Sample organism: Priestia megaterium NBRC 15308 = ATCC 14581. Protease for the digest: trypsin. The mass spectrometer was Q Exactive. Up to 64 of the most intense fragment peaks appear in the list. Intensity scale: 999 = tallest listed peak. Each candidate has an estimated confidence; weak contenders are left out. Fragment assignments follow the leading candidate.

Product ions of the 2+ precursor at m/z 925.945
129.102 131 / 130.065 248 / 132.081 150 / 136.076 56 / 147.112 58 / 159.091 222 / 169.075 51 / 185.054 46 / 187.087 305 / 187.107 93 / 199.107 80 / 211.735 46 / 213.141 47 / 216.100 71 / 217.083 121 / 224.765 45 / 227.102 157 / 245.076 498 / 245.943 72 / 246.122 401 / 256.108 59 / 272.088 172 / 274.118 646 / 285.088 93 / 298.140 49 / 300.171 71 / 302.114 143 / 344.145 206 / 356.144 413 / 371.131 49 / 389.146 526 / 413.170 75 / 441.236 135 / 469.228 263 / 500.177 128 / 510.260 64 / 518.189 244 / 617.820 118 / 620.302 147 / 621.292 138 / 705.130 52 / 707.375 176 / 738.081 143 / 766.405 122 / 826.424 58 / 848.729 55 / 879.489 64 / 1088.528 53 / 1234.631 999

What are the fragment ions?
129.102 (y1-H2O+), 147.112 (y1+), 159.091 (immonium W), 199.107 (int(PE-CO)), 217.083 (int(DE-CO)), 227.102 (int(PE)), 245.076 (int(DE)), 246.122 (a2+), 256.108 (b2-H2O+), 274.118 (b2+), 302.114 (int(WD)), 344.145 (int(DEV)), 356.144 (int(PEE)), 371.131 (b3-H2O+), 389.146 (b3+), 469.228 (int(PEEI)), 500.177 (b4-H2O+), 510.260 (y4+), 518.189 (b4+), 617.820 (y10++), 620.302 (y5-H2O+), 621.292 (y5-NH3+), 766.405 (y6+), 879.489 (y7+), 1234.631 (y10+)

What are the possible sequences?
SWDEVPEEIKQTFDK
Match probability: 99%

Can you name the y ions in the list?
y1, y4, y6, y7 and y10.

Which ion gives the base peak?
For m/z 1234.631, the assignment is y10+: the last 10 residues (PEEIKQTFDK), charge 1+.

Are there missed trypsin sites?
Yes: after K10 (1 in all).

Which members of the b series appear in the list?
b2, b3 and b4.